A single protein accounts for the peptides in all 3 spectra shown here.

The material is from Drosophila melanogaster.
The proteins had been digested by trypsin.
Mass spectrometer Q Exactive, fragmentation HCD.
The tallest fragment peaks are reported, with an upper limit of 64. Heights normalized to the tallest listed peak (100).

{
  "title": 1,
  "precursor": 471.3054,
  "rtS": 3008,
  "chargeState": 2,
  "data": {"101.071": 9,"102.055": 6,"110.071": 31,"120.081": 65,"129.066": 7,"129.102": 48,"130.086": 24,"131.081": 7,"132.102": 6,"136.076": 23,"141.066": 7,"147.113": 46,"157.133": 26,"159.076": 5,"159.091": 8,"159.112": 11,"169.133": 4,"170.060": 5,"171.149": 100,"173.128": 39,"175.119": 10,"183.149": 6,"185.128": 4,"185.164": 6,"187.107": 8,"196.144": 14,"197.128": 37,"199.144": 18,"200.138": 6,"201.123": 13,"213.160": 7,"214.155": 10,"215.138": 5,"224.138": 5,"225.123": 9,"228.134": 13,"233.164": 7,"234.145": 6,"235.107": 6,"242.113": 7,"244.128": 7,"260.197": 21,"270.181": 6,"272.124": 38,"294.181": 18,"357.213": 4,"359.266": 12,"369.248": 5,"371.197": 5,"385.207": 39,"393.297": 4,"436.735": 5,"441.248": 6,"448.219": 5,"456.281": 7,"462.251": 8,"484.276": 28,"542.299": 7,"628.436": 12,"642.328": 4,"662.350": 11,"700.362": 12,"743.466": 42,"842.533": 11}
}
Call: VVN[Deamidated]GVLVIK
ID confidence: almost certain, 99%
Interpreted peaks: y1-H2O 129.102, y1-NH3 130.086, y1 147.113, a2 171.149, b2 199.144, y2 260.197, int. GVL 270.181, int. VN[Deamidated]G 272.124, y3 359.266, int. GVLV 369.248, int. N[Deamidated]GVL 385.207, y6 628.436, y7 743.466, y8 842.533

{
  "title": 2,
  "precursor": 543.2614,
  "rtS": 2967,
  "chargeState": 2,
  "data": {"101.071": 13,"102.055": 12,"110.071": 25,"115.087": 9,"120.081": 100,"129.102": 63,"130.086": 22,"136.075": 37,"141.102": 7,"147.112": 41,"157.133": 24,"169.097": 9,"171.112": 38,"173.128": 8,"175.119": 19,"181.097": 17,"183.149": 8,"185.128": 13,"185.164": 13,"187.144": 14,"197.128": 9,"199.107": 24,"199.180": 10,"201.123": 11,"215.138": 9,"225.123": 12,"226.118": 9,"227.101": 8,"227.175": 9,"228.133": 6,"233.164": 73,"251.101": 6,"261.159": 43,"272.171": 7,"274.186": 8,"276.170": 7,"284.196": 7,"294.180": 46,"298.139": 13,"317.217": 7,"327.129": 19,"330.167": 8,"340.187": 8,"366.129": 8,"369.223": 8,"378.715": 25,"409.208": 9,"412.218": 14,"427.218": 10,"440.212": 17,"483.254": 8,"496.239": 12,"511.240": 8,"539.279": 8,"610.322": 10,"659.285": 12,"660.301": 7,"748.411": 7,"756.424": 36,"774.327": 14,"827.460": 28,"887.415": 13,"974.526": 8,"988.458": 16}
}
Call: PTLDYSDFK
ID confidence: almost certain, 99%
Interpreted peaks: immonium F 120.081, y1-H2O 129.102, y1-NH3 130.086, immonium Y 136.075, y1 147.112, a2 171.112, b2-H2O 181.097, b2 199.107, y2-H2O 276.170, a3 284.196, y2 294.180, int. TLD 330.167, int. DYS 366.129, y3 409.208, b4 427.218, y4 496.239, y6 774.327, y7 887.415, y8 988.458

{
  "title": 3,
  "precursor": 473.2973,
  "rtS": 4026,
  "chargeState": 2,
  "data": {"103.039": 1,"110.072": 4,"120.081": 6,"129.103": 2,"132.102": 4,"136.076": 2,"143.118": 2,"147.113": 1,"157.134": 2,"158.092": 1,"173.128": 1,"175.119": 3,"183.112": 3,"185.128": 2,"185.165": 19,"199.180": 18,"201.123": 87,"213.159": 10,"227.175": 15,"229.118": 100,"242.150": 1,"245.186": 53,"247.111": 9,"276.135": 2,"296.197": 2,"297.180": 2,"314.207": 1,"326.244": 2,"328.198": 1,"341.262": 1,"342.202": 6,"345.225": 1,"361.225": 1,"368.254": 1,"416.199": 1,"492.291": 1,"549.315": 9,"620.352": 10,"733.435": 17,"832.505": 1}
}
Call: LVLAGFLGR
ID confidence: almost certain, 99%
Interpreted peaks: immonium F 120.081, y1-NH3 158.092, y1 175.119, a2 185.165, b2 213.159, int. LAG 242.150, int. AGF 276.135, b3 326.244, y3-NH3 328.198, y3 345.225, y4 492.291, y5 549.315, y6 620.352, y7 733.435, y8 832.505

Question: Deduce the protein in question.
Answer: Trifunctional enzyme subunit alpha, mitochondrial (Mtpalpha, Q9V397).

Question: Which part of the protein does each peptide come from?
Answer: VVNGVLVIK (56-64), PTLDYSDFK (443-451), LVLAGFLGR (634-642).

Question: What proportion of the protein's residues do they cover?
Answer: 3% of the protein: 27 of 783 residues.